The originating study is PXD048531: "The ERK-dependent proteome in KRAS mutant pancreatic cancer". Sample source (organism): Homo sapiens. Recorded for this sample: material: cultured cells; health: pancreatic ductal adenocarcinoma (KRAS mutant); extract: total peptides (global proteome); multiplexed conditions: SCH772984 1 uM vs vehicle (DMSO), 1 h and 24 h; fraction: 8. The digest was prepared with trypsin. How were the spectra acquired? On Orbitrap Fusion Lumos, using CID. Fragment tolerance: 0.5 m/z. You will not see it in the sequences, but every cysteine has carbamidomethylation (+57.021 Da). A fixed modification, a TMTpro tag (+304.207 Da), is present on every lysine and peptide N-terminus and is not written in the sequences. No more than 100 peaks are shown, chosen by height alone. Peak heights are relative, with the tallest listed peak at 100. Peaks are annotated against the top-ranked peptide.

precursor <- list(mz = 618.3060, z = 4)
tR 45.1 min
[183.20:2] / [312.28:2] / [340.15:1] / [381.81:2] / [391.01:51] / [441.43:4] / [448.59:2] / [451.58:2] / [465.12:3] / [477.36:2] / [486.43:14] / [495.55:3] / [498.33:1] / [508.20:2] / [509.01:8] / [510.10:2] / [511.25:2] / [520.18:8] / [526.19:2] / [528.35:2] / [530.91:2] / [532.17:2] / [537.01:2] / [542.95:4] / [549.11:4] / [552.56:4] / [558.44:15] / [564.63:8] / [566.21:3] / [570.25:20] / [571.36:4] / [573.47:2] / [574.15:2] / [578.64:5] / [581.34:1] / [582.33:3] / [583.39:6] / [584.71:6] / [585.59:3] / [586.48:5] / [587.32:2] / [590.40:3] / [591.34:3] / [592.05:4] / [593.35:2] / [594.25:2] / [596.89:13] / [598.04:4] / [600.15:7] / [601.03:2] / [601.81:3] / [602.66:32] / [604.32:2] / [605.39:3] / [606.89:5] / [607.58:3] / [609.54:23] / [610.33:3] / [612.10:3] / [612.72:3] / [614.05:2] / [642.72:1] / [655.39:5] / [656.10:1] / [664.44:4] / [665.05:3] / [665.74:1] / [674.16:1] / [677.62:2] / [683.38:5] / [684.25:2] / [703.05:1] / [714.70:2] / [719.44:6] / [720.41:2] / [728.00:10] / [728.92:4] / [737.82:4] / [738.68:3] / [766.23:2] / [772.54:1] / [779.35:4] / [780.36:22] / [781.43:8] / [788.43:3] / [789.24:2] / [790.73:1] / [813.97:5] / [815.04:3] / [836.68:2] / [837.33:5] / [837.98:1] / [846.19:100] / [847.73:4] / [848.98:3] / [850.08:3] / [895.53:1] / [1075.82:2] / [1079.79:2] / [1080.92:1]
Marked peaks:
312.28  y2
570.25  y4
683.38  y5
780.36  y6
391.01  y6²⁺
728.00  y12²⁺
477.36  b2
590.40  b3
719.44  b4
509.01  b6²⁺
664.44  b9²⁺
846.19  b12²⁺
571.36  y4 13C
684.25  y5 13C
720.41  b4 13C
781.43  y6 13C
Plausible peptides: {"ATLECHPLTM[+15.9949]TDPIEEHR": "99%"}
Mods: oxidation on M10 | Elemental formula: C98[13C]7H169N27[15N]2O35S2 | Precursor mass error: -0.2 ppm | Cleavages seen: 9 of 17 | Precursor neutral mass: 2469.195 Da | Residues the ladder does not order: A1-T2, C5-H6, P7-T9, M10-D12, H17-R18